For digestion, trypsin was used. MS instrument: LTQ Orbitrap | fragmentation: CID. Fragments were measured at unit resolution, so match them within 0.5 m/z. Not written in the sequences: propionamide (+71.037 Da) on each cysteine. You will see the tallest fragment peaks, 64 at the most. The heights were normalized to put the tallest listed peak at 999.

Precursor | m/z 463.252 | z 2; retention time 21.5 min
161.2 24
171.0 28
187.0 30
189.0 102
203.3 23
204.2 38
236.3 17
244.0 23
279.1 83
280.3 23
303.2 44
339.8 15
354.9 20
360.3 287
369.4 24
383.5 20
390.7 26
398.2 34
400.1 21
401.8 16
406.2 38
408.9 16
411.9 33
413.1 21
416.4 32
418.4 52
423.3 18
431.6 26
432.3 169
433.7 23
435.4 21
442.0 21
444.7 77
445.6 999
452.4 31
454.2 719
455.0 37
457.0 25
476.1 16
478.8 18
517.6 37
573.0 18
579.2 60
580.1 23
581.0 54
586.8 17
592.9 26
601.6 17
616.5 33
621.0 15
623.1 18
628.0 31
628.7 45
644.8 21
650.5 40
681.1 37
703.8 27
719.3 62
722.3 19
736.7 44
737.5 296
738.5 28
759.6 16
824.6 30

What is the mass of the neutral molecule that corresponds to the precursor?
First m/z − 1.00728, then × 2: 924.489 Da.

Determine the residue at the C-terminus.
Lysine, written K.

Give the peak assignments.
204.2 -> y2, 303.2 -> y3, 416.4 -> y4, 650.5 -> y6, 737.5 -> y7, 824.6 -> y8, 189.0 -> b2, 360.3 -> y7-H2O(2+), 171.0 -> b2-H2O, 161.2 -> a2, 454.2 -> precursor-H2O(2+), 738.5 -> y7 13C

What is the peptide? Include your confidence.
TSSAYLVGK - 0.99

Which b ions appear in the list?
b2.

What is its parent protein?
Uncharacterized protein (CPZ25_000625, A0A4P9C3F6), residues 251 to 259.